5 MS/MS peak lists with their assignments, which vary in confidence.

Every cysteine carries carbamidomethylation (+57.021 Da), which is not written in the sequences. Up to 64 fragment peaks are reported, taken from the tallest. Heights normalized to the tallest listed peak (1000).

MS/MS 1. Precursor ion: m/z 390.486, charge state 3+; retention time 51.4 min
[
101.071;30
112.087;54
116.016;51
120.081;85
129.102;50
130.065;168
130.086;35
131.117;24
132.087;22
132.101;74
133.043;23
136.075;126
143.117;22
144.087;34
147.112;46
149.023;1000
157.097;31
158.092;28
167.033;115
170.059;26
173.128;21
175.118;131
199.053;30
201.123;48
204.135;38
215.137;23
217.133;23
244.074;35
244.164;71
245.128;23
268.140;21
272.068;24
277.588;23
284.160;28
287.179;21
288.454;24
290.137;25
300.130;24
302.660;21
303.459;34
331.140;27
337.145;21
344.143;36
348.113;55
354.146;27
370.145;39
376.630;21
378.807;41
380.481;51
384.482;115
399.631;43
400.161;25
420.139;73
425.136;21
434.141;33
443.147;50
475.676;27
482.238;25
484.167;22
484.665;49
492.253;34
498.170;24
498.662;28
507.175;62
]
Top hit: CCSWSADGAR (60%); else other (40%)
Matched peaks: y1 at 175.118, y5^2+ at 245.128, y9^3+ at 337.145, y1-NH3 at 158.092, a1 at 133.043, precursor-H2O^3+ at 384.482, R-NH3 immonium at 112.087

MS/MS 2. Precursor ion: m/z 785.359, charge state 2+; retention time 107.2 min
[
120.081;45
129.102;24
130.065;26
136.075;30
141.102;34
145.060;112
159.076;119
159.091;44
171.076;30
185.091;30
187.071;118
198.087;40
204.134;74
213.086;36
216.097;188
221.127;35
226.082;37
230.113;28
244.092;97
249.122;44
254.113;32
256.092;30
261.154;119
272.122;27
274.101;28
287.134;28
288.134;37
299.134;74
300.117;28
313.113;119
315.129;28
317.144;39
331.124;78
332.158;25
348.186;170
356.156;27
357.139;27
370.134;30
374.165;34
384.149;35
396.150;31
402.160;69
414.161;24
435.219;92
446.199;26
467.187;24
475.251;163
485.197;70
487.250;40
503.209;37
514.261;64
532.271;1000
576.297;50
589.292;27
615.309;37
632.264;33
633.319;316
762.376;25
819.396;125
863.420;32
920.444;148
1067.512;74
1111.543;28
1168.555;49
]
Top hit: QGESTTFQSWPSSK (70%); else QGESTFTQSWPSSK (20%)
Matched peaks, taking the likeliest candidate: y7 at 819.396, y9 at 1067.512, y10 at 1168.555, b3 at 315.129, b4 at 402.160, b5 at 503.209, y1-H2O at 129.102, b4-H2O at 384.149, b5-H2O at 485.197, a3 at 287.134, a4 at 374.165, F immonium at 120.081, W immonium at 159.091

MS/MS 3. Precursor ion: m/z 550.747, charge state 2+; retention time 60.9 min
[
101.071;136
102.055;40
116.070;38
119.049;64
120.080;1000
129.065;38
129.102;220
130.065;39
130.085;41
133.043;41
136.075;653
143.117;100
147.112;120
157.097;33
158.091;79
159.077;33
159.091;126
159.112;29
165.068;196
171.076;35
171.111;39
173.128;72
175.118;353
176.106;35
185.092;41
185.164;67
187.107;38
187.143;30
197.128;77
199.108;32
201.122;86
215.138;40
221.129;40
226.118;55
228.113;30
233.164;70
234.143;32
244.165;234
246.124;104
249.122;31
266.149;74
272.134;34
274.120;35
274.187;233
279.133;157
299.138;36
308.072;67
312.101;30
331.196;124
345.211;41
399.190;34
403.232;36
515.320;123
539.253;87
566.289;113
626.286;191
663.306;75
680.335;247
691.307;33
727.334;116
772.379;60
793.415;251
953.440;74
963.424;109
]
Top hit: M(ox)CLNYEVR (99%)
Bond coverage: 7 of 7
Matched peaks: y1 at 175.118, y2 at 274.187, y3 at 403.232, y4 at 566.289, y5 at 680.335, y6 at 793.415, y7 at 953.440, b2 at 308.072, y1-NH3 at 158.091, y5-NH3 at 663.306, E immonium at 102.055, C(cam) immonium at 133.043, Y immonium at 136.075

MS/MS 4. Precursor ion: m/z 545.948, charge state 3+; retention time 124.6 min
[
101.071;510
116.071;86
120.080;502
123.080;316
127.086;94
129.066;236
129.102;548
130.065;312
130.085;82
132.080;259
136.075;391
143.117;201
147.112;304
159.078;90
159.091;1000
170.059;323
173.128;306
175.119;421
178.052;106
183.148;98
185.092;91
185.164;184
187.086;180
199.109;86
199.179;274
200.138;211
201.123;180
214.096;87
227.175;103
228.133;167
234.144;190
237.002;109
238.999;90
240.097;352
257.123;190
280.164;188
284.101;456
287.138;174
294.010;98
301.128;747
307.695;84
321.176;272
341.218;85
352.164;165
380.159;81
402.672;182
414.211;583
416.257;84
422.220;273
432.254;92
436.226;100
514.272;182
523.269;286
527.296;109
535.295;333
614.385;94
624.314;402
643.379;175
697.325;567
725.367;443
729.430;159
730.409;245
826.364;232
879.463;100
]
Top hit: WNLLQQQTTTTSSK (99%)
Bond coverage: 10 of 13
Matched peaks: y1 at 147.112, y2 at 234.144, y3 at 321.176, y4 at 422.220, y5 at 523.269, y6 at 624.314, y7 at 725.367, b2 at 301.128, b3 at 414.211, b4 at 527.296, y1-H2O at 129.102, y1-NH3 at 130.085, b2-NH3 at 284.101, internal-NLL at 341.218, Q immonium at 101.071, W immonium at 159.091

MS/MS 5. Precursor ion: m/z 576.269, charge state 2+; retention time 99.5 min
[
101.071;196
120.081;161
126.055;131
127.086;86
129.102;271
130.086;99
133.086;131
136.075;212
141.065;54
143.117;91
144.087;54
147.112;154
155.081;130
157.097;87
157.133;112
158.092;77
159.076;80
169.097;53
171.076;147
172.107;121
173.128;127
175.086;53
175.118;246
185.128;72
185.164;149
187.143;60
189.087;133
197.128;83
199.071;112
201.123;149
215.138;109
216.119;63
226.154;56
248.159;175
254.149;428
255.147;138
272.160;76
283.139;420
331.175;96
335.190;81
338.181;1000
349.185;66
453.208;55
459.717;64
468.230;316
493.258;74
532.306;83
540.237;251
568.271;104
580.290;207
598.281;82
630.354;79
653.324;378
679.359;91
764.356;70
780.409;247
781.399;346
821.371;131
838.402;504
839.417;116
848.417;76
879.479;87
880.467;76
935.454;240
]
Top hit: ESPGQLSDYR (99%)
Bond coverage: 7 of 9
Matched peaks: y1 at 175.118, y2 at 338.181, y3 at 453.208, y4 at 540.237, y5 at 653.324, y7 at 838.402, y8 at 935.454, y8^2+ at 468.230, y1-NH3 at 158.092, y6-NH3 at 764.356, y7-NH3 at 821.371, y8-NH3^2+ at 459.717, b2-H2O at 199.071, a2 at 189.087, internal-PG-CO at 127.086, internal-PG at 155.081, internal-LS-CO at 173.128, internal-LS at 201.123, internal-PGQ at 283.139, internal-PGQLSD at 598.281, Q immonium at 101.071, Y immonium at 136.075

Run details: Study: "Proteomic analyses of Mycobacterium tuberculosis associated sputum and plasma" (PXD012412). Species in the dataset: Mycobacterium tuberculosis and Homo sapiens. Protease for the digest: trypsin. Spectra from Q Exactive, fragmentation method HCD.